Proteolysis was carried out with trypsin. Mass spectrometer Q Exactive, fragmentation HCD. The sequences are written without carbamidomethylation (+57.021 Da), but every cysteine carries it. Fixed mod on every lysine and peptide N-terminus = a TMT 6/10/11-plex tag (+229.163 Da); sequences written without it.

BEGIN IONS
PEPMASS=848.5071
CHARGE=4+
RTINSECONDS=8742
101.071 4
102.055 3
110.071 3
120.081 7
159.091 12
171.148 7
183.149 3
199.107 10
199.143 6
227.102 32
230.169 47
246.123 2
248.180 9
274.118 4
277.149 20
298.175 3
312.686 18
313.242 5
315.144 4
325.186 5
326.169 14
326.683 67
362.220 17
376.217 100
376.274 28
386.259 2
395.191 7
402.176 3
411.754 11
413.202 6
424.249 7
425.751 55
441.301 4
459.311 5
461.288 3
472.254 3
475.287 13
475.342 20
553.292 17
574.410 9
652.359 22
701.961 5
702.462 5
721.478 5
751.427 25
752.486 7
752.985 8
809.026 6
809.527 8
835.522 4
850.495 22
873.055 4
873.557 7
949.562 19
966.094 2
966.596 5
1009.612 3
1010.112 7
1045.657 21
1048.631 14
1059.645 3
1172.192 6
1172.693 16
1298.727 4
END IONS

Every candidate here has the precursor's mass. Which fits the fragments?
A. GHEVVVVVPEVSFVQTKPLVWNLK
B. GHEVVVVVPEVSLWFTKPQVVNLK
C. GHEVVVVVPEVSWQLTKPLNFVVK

Result: C, GHEVVVVVPEVSWQLTKPLNFVVK.

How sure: near certain, 99%
Fragment annotation: Q immonium = 101.07, E immonium = 102.06, H immonium = 110.07, F immonium = 120.08, W immonium = 159.09, internal-VV-28 = 171.15, internal-PE-28 = 199.11, internal-VV = 199.14, internal-PE = 227.10, cleaved tag = 230.17, internal-SW-28 = 246.12, internal-SW = 274.12, b3^2 = 277.15, internal-WQ = 315.14, internal-PLN = 325.19, internal-VPE = 326.17, b4^2 = 326.68, b5^2 = 376.22, y1 = 376.27, internal-SWQ = 402.18, internal-PEVS = 413.20, b2 = 424.25, b6^2 = 425.75, internal-TK-18 = 441.30, internal-TK = 459.31, internal-PLNF = 472.25, b7^2 = 475.29, y2 = 475.34, b3 = 553.29, y3 = 574.41, b4 = 652.36, y8^2 = 701.96, y8^2 isotope = 702.46, y4 = 721.48, b5 = 751.43, y9^2 = 752.49, y9^2 isotope = 752.99, y10^2 = 809.03, y10^2 isotope = 809.53, y5 = 835.52, b6 = 850.50, y11^2 = 873.06, y11^2 isotope = 873.56, b7 = 949.56, y12^2 = 966.09, y12^2 isotope = 966.60, y13^2 = 1009.61, y13^2 isotope = 1010.11, y7 = 1045.66, b8 = 1048.63, y16^2 = 1172.19, y16^2 isotope = 1172.69